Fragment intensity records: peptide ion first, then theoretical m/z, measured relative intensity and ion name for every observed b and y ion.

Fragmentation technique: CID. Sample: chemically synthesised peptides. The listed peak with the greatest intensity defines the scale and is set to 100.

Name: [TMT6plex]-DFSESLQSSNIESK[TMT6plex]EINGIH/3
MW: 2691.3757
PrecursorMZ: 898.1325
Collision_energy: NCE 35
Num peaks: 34
326.18 2 y3
345.20 10 b1
440.23 5 y4
492.27 2 b2
553.31 5 y5
563.82 7 y8(2+)
579.30 5 b3
628.35 5 y9(2+)
682.35 5 y6
684.89 5 y10(2+)
708.34 17 b4
741.91 5 y11(2+)
785.43 21 y12(2+)
795.37 19 b5
828.94 17 y13(2+)
908.46 10 b6
993.03 5 y16(2+)
1006.02 21 b14(2+)
1036.51 19 b7
1039.61 5 y7
1057.55 7 y17(2+)
1070.54 38 b15(2+)
1101.07 7 y18(2+)
1123.55 5 b8
1126.64 26 y8
1174.60 2 y19(2+)
1184.11 33 b17(2+)
1210.58 5 b9
1212.62 50 b18(2+)
1255.68 24 y9
1269.16 100 b19(2+)
1324.62 7 b10
1437.71 5 b11
1566.75 5 b12

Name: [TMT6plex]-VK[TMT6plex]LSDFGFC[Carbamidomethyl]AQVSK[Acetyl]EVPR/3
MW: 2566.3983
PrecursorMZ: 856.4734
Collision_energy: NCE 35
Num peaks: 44
272.17 4 y2
329.24 9 b1
335.70 1 y5(2+)
343.75 2 b2(2+)
371.24 8 y3
400.29 3 b3(2+)
428.75 2 y7(2+)
443.81 5 b4(2+)
492.78 9 y8(2+)
500.28 16 y4
501.32 96 b5(2+)
528.30 2 y9(2+)
574.86 6 b6(2+)
603.37 42 b7(2+)
670.39 12 y5
676.90 26 b8(2+)
686.50 4 b2
756.92 36 b9(2+)
757.42 100 y6
792.44 36 b10(2+)
799.58 4 b3
841.40 4 y14(2+)
884.92 1 y15(2+)
886.61 2 b4
906.00 46 b12(2+)
949.52 13 b13(2+)
984.55 25 y8
1001.64 18 b5
1034.57 6 b14(2+)
1055.58 29 y9
1099.09 37 b15(2+)
1120.09 10 y17(2+)
1148.71 32 b6
1197.15 5 b17(2+)
1205.73 44 b7
1215.61 18 y10
1352.80 13 b8
1362.68 10 y11
1419.70 10 y12
1512.83 3 b9
1566.77 21 y13
1583.87 4 b10
1681.80 1 y14
1711.92 2 b11

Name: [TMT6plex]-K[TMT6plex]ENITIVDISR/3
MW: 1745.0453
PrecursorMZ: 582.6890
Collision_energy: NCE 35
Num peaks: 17
175.12 2 y1
358.74 7 b2(2+)
375.24 31 y3
415.76 13 b3(2+)
458.78 11 y8(2+)
472.30 8 b4(2+)
490.26 1 y4
522.83 19 b5(2+)
589.33 1 y5
628.90 8 b7(2+)
686.42 100 b8(2+)
702.41 3 y6
742.96 4 b9(2+)
786.47 8 b10(2+)
803.46 6 y7
916.55 2 y8
1030.59 2 y9

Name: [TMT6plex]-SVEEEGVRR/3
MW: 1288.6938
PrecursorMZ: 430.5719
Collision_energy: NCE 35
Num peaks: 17
175.12 19 y1
215.65 2 y3(2+)
244.16 64 y4(2+)
308.68 100 y5(2+)
317.20 5 b1
331.22 7 y2
373.20 42 y6(2+)
416.27 29 b2
437.72 3 y7(2+)
487.31 11 y4
545.31 61 b3
558.30 49 b8(2+)
616.35 2 y5
674.36 51 b4
803.40 19 b5
860.42 3 b6
959.49 2 b7

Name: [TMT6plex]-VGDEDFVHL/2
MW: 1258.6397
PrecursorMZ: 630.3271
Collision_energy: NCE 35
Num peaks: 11
269.16 30 y2
329.24 2 b1
368.23 3 y3
501.29 17 b3
515.30 12 y4
564.78 48 b8(2+)
745.36 30 b5
759.37 7 y6
892.42 24 b6
931.42 1 y8
991.49 100 b7

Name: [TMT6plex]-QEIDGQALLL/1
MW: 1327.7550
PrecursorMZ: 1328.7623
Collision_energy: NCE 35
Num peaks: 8
487.27 8 b2
600.36 8 b3
715.38 62 b4
772.40 5 b5
900.46 34 b6
971.54 50 y9
1084.58 90 b8
1197.67 100 b9

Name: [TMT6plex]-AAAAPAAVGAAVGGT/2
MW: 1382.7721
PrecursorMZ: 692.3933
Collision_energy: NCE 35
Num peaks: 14
333.18 8 y4
443.28 17 b3
514.32 67 b4
532.27 33 y7
631.34 17 y8
753.45 42 b7
852.51 100 b8
870.47 33 y11
909.54 17 b9
941.51 8 y12
980.57 33 b10
1051.61 83 b11
1150.68 58 b12
1207.70 25 b13

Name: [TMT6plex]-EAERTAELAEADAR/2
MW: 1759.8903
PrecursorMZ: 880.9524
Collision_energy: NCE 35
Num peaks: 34
246.16 9 y2
359.21 4 b1
361.18 1 y3
430.25 3 b2
432.22 8 y4
508.76 3 b7(2+)
559.29 10 b3
561.26 2 y5
565.31 2 b8(2+)
600.82 3 b9(2+)
601.81 7 y11(2+)
632.30 3 y6
665.35 8 b10(2+)
666.33 2 y12(2+)
700.86 5 b11(2+)
701.85 34 y13(2+)
715.39 5 b4
745.38 20 y7
758.38 33 b12(2+)
793.90 15 b13(2+)
816.44 3 b5
887.48 1 b6
945.46 5 y9
1016.52 17 b7
1046.51 8 y10
1129.61 3 b8
1200.64 3 b9
1202.61 4 y11
1329.68 17 b10
1331.66 5 y12
1400.72 3 b11
1402.69 2 y13
1515.75 100 b12
1586.79 6 b13